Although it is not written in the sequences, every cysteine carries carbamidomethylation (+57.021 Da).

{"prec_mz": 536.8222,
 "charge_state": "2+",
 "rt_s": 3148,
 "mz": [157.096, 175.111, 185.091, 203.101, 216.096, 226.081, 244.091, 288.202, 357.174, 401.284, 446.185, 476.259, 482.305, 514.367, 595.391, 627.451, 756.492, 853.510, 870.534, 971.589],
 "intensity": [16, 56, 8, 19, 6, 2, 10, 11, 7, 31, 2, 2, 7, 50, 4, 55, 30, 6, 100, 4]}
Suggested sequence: TTNELLLLR (confident)
Monoisotopic mass: 1071.6288 Da
Bond coverage: 7 of 8
Observed mass: 1071.630 Da
Order not shown by the fragments: L8-R9
Labelled peaks:
b2-H2O 185.091
b2 203.101
int(TN) 216.096
int(NE-H2O) 226.081
int(NE) 244.091
y2 288.202
int(NEL) 357.174
y3 401.284
b4 446.185
y4 514.367
y5 627.451
y6 756.492
y7-NH3 853.510
y7 870.534
y8 971.589

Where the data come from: Conditions of this sample: organism: Homo sapiens; material: dental calculus (archaeological); extract: SP3 protein extraction, trypsin digest. The digest was prepared with trypsin. The mass spectrometer was Q Exactive.